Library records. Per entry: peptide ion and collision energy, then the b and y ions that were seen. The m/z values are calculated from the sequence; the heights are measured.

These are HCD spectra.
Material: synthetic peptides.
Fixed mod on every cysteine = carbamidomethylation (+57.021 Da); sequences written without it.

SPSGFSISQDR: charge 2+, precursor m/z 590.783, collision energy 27
m/z=705.353 rel=100 label=y6
m/z=996.474 rel=94 label=y9
m/z=547.267 rel=80 label=y10(2+)
m/z=909.442 rel=62 label=y8
m/z=505.237 rel=53 label=y4
m/z=185.092 rel=45 label=b2
m/z=852.421 rel=36 label=y7
m/z=618.321 rel=32 label=y5
m/z=476.214 rel=20 label=b5
m/z=272.124 rel=15 label=b3
m/z=329.146 rel=14 label=b4
m/z=175.119 rel=12 label=y1
m/z=418.204 rel=8 label=y3
m/z=563.246 rel=6 label=b6
m/z=1006.448 rel=6 label=b10
m/z=676.330 rel=5 label=b7
m/z=290.146 rel=4 label=y2
m/z=498.741 rel=4 label=y9(2+)
m/z=426.714 rel=3 label=y7(2+)
m/z=891.421 rel=2 label=b9
m/z=1093.527 rel=2 label=y10

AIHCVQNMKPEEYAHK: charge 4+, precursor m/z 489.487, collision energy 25
m/z=623.798 rel=100 label=y10(2+)
m/z=590.940 rel=48 label=y14(3+)
m/z=873.410 rel=38 label=y7
m/z=581.286 rel=28 label=b5
m/z=437.209 rel=21 label=y7(2+)
m/z=501.256 rel=17 label=y8(2+)
m/z=518.272 rel=17 label=y4
m/z=687.827 rel=17 label=y11(2+)
m/z=566.776 rel=14 label=y9(2+)
m/z=147.113 rel=10 label=y1
m/z=259.640 rel=10 label=y4(2+)
m/z=482.218 rel=10 label=b4
m/z=545.254 rel=10 label=y13(3+)
m/z=647.315 rel=10 label=y5
m/z=654.813 rel=10 label=b11(2+)
m/z=719.334 rel=10 label=b12(2+)
m/z=185.128 rel=7 label=b2
m/z=322.187 rel=7 label=b3
m/z=355.209 rel=7 label=y3
m/z=628.635 rel=7 label=y15(3+)
m/z=709.345 rel=7 label=b6

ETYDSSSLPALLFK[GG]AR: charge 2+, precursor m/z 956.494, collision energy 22
m/z=1029.620 rel=100 label=y8
m/z=883.368 rel=14 label=b8
m/z=635.362 rel=11 label=y4
m/z=1142.704 rel=10 label=y9
m/z=1229.736 rel=9 label=y10
m/z=748.446 rel=8 label=y5
m/z=1316.769 rel=6 label=y11
m/z=488.294 rel=5 label=y3
m/z=861.531 rel=5 label=y6
m/z=841.449 rel=4 label=y14(2+)
m/z=175.119 rel=3 label=y1
m/z=246.156 rel=3 label=y2
m/z=509.188 rel=3 label=b4
m/z=596.220 rel=3 label=b5
m/z=770.284 rel=3 label=b7
m/z=1403.801 rel=3 label=y12
m/z=683.252 rel=2 label=b6
m/z=759.917 rel=2 label=y13(2+)
m/z=932.568 rel=2 label=y7
m/z=1051.458 rel=2 label=b10
m/z=1164.542 rel=2 label=b11
m/z=1277.626 rel=2 label=b12
m/z=1518.828 rel=2 label=y13
m/z=231.098 rel=1 label=b2
m/z=702.404 rel=1 label=y12(2+)

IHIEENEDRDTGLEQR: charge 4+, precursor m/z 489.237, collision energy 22
m/z=705.318 rel=100 label=b12(2+)
m/z=432.220 rel=79 label=y3
m/z=545.268 rel=28 label=y9(2+)
m/z=303.178 rel=26 label=y2
m/z=609.789 rel=22 label=y10(2+)
m/z=761.860 rel=15 label=b13(2+)
m/z=273.156 rel=10 label=y4(2+)
m/z=622.320 rel=10 label=b5
m/z=666.811 rel=9 label=y11(2+)
m/z=676.807 rel=8 label=b11(2+)
m/z=251.150 rel=7 label=b2
m/z=216.614 rel=6 label=y3(2+)
m/z=736.362 rel=6 label=b6
m/z=493.277 rel=5 label=b4
m/z=364.234 rel=4 label=b3
m/z=602.326 rel=4 label=y5
m/z=175.119 rel=3 label=y1
m/z=311.663 rel=3 label=b5(2+)
m/z=368.685 rel=3 label=b6(2+)
m/z=487.754 rel=3 label=y8(2+)
m/z=301.666 rel=2 label=y5(2+)
m/z=444.876 rel=2 label=y11(3+)
m/z=451.541 rel=2 label=b11(3+)
m/z=626.284 rel=2 label=b10(2+)
m/z=470.548 rel=1 label=b12(3+)

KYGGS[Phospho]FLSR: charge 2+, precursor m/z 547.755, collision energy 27
m/z=966.408 rel=100 label=y8
m/z=803.345 rel=97 label=y7
m/z=292.166 rel=46 label=b2
m/z=522.303 rel=36 label=y4
m/z=262.151 rel=28 label=y2
m/z=175.119 rel=26 label=y1
m/z=375.235 rel=10 label=y3
m/z=833.359 rel=8 label=b7
m/z=349.187 rel=5 label=b3
m/z=402.176 rel=5 label=y7(2+)
m/z=483.708 rel=5 label=y8(2+)
m/z=746.323 rel=5 label=y6